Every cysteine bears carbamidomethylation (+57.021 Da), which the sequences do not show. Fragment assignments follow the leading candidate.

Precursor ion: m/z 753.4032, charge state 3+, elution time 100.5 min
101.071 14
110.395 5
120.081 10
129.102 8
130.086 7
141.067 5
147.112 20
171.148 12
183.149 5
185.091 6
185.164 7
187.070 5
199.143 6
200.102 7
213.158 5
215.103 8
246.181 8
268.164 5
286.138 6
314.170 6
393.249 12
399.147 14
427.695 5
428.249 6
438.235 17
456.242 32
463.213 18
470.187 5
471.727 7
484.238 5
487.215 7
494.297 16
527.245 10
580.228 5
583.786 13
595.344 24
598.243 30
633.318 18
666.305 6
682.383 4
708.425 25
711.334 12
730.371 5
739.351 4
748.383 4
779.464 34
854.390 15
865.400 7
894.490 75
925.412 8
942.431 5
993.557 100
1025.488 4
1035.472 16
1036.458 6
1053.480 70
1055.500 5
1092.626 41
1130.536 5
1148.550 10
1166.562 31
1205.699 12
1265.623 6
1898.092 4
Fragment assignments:
- 147.112: y1 +K
- 246.181: y2 +V
- 393.249: y3 +F
- 494.297: y4 +T
- 595.344: y5 +T
- 708.425: y6 +L
- 779.464: y7 +A
- 894.490: y8 +D
- 993.557: y9 +V
- 1092.626: y10 +V
- 1205.699: y11 +L
- 456.242: b5
- 739.351: b8 +PDA
- 854.390: b9 +D
- 925.412: b10 +A
- 1053.480: b11 +Q
- 1166.562: b12 +L
- 1265.623: b13 +V
- 129.102: y1-18
- 130.086: y1-17
- 438.235: b5-18
- 1035.472: b11-18
- 1036.458: b11-17
- 1148.550: b12-18
- 428.249: a5
- 1025.488: a11
- 171.148: internal VV-28
- 185.164: internal LV-28
- 187.070: internal DA
- 199.143: internal VV
- 200.102: internal AQ
- 213.158: internal LV
- 215.103: internal VD
- 268.164: internal GPL
- 286.138: internal VDA
- 314.170: internal VVD
- 399.147: internal PDAD
- 470.187: internal PDADA
- 598.243: internal PDADAQ
- 101.071: Imm-Q
- 120.081: Imm-F
Candidate: TSGPLPDADAQLVVDALTTFVK, 99%
Mods: none; Error: +1.6 ppm; Intensity explained: 82%; Bonds covered: 15 of 21; From protein: Uncharacterized protein (MARPO_0112s0050, A0A2R6WC40); Order not fixed by the main ion series: T1-L5, P6-A8

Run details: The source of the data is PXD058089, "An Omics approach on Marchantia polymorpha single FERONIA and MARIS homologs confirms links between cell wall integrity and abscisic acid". Sample: Marchantia polymorpha. Sample conditions: run type: fraction series; material: thallus with rhizoids; pooled conditions: Tak-1, Tak-2, Mpfer-1, Mpmri-1; extract: strong cation exchange fractionation; fraction: SCX fraction 7. Proteolytic enzyme: trypsin. Note that the data were acquired on Q Exactive Plus with HCD fragmentation.